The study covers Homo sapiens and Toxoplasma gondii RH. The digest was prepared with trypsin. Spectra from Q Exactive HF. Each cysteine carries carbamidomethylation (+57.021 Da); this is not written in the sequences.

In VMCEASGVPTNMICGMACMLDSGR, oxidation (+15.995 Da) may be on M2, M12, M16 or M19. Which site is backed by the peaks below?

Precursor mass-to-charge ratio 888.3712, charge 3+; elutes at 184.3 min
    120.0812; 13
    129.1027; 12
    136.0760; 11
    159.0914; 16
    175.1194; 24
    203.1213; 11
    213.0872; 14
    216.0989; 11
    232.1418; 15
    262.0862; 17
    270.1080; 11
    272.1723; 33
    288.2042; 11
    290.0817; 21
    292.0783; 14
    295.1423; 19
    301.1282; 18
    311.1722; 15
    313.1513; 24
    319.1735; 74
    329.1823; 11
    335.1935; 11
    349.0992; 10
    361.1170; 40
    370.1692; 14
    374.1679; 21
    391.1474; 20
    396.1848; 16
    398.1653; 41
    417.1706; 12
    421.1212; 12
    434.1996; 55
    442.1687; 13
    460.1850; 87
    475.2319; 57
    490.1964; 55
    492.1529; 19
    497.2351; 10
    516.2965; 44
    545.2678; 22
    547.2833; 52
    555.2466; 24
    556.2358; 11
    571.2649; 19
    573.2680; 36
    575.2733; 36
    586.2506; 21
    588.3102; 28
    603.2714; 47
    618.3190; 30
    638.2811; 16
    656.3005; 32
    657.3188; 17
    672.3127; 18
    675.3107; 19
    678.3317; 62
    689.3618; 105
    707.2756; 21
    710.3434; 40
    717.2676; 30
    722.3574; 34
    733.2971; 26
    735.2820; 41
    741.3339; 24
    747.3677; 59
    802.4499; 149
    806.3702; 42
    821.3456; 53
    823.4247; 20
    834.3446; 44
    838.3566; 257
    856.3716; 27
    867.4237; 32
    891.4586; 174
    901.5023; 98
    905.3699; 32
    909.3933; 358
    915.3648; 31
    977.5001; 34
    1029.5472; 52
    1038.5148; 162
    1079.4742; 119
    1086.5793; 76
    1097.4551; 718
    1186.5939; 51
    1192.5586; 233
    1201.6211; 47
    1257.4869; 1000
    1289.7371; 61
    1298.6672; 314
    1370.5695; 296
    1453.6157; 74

Looking at y(10) at 1097.4551, y(11) at 1257.4869 and y(12) at 1370.5695, the match is with M12, not with M16. The evidence from y(8) at 909.3933, y(10) at 1097.4551 and y(11) at 1257.4869 fits M12 and not M19. A modification at M12 accounts for b(3) at 391.1474, b(7) at 735.2820 and b(8) at 834.3446, whereas one at M2 does not. M12 carries the modification: VMCEASGVPTNM(+15.99)ICGMACMLDSGR.

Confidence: 99%
Annotation: 175.1194 y(1), 203.1213 a(2), 216.0989 int TN, 232.1418 y(2), 262.0862 int NM(+15.99), 290.0817 int CE, 292.0783 int MC, 295.1423 int PTN-H2O, 313.1513 int PTN, 319.1735 y(3), 349.0992 int CGM, 361.1170 int CEA, 391.1474 b(3), 417.1706 y(4)-NH3, 421.1212 int MCE, 434.1996 y(4), 460.1850 int PTNM(+15.99), 547.2833 y(5), 573.2680 int PTNM(+15.99)I, 678.3317 y(6), 717.2676 b(7)-H2O, 733.2971 int PTNM(+15.99)IC, 735.2820 b(7), 834.3446 b(8), 838.3566 y(7), 909.3933 y(8), 1097.4551 y(10), 1257.4869 y(11), 1370.5695 y(12), 1453.6157 y(13)-CH4SO